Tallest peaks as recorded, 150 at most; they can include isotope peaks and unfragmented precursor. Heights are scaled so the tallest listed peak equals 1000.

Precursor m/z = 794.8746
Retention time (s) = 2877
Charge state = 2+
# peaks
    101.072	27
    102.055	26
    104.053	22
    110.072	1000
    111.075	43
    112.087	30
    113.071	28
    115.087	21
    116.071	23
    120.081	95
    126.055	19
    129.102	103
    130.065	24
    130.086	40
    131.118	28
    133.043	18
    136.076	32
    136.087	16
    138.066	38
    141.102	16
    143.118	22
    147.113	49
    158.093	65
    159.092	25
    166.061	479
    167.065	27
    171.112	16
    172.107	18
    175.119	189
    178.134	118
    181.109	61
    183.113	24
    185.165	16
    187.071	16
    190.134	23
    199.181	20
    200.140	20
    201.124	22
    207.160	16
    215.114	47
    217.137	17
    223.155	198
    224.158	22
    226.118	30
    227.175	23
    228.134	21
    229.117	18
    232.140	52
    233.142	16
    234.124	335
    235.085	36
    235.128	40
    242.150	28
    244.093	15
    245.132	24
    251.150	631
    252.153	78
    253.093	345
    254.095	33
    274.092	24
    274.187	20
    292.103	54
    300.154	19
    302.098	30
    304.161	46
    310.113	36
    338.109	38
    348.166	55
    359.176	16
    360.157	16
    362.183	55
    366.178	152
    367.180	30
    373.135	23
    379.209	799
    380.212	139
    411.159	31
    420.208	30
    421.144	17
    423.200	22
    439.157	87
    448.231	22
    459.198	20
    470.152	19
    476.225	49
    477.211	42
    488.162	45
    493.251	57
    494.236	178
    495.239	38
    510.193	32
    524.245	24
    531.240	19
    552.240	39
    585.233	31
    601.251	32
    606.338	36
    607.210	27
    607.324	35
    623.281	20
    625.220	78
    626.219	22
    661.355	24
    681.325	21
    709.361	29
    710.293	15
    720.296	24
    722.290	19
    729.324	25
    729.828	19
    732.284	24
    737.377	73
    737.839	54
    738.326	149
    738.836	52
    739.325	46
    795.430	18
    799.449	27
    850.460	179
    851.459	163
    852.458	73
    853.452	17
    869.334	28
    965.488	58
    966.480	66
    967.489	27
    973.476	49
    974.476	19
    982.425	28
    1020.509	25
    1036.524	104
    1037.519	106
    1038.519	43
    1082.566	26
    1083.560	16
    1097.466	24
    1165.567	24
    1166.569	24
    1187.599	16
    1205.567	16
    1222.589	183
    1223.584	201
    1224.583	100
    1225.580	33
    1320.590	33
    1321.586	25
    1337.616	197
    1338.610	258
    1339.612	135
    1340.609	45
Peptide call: IHDGEADIMINFGR at M+1
Confidence in the match: 0.90
Could also be: n/a
Mods: none
Cleavages seen: 13 of 13
Stretches of unproven order: none
Annotated peaks: 110.072 imm. H, 379.209 y3, 251.150 b2, 253.093 internal HD, 1338.610 b12-H2O, 1223.584 y11+i, 223.155 a2, 1337.616 y12, 175.119 y1, 1222.589 y11, 850.460 y7, 851.459 y7+i, 366.178 b3, 380.212 y3+i, 1339.612 b12-H2O+i, 1037.519 y9+i, 1036.524 y9, 1224.583 y11+2i, 120.081 imm. F, 439.157 internal HDGE, 252.153 b2+i, 852.458 y7+2i, 737.377 y6, 158.093 y1-NH3, 965.488 y8, 493.251 y4, 362.183 y3-NH3, 348.166 b3-H2O, 737.839 y13²⁺, 232.140 y2, 476.225 y4-NH3, 215.114 y2-NH3, 1340.609 b12-H2O+2i, 111.075 imm. H+i, 1038.519 y9+2i, 552.240 b5, 310.113 internal HDG, 606.338 y5, 254.095 internal HD+i, 1320.590 y12-NH3, 1225.580 y11+3i, 302.098 internal DGE, 112.087 imm. R-NH3, 367.180 b3+i, 982.425 b9, 102.055 imm. E, 729.324 y13-NH3²⁺, 1321.586 y12-NH3+i, 524.245 a5, 245.132 internal IM, 1166.569 y10+i, 1165.567 y10, 720.296 b7-H2O, 373.135 internal DGEA, 201.124 internal DI-CO, 104.053 imm. M, 423.200 b4, 224.158 a2+i, 228.134 internal IN, 200.140 internal IN-CO, 623.281 b6, 729.828 y13-NH3²⁺+i, 300.154 internal ADI, 229.117 internal DI, 217.137 internal IM-CO, 187.071 internal GE, 360.157 internal DIM, 1205.567 y11-NH3, 359.176 internal MIN, 233.142 y2+i

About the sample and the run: The analysed material came from Homo sapiens. The sample: material: cell culture supernatant; extract: secreted protein fraction; treatment: interleukin 1-beta; method: data-dependent LC-MS/MS, Q Exactive, label-free. Peptides were produced with trypsin as the protease. Fragmentation | HCD.